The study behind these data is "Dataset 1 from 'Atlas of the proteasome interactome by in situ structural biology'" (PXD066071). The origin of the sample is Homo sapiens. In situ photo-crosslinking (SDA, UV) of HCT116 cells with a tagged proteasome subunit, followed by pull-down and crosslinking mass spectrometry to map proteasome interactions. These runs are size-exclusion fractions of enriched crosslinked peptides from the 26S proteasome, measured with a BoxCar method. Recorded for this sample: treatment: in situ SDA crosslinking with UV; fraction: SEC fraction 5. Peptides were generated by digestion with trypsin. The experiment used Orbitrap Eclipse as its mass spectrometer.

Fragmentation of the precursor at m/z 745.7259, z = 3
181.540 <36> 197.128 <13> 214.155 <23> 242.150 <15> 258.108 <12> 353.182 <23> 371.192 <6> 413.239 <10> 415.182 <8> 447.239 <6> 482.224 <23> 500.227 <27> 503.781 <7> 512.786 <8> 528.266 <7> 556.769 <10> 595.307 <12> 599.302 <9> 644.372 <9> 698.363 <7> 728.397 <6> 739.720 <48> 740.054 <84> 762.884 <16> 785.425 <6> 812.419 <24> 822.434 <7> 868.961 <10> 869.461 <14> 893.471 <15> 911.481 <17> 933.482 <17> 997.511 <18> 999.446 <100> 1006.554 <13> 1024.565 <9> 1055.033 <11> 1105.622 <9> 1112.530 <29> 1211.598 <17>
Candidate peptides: {"QIQELVEAIVLPM[Oxidation]NHK[Succinyl]EK": "80%", "QIQELVEAIVLPM[Oxidation]NHKEK[Succinyl]": "5%", "something else": "15%"}
Positional isomers that this scan does not fully resolve.
Peak labels (best match):
999.45,y7
500.23,y7^2+
1112.53,y8
556.77,y8^2+
1211.60,y9
698.36,y11^2+
762.88,y12^2+
812.42,y13^2+
868.96,y14^2+
933.48,y15^2+
997.51,y16^2+
242.15,b2
911.48,b8
1024.57,b9
353.18,b3-NH3
482.22,b4-NH3
595.31,b5-NH3
822.43,b7-H2O
893.47,b8-H2O
1006.55,b9-H2O
1105.62,b10-H2O
214.16,a2
739.72,precursor-H2O^3+
740.05,precursor-NH3^3+
258.11,int QE
371.19,int IQE
413.24,int LVEA
869.46,y14^2+ M+1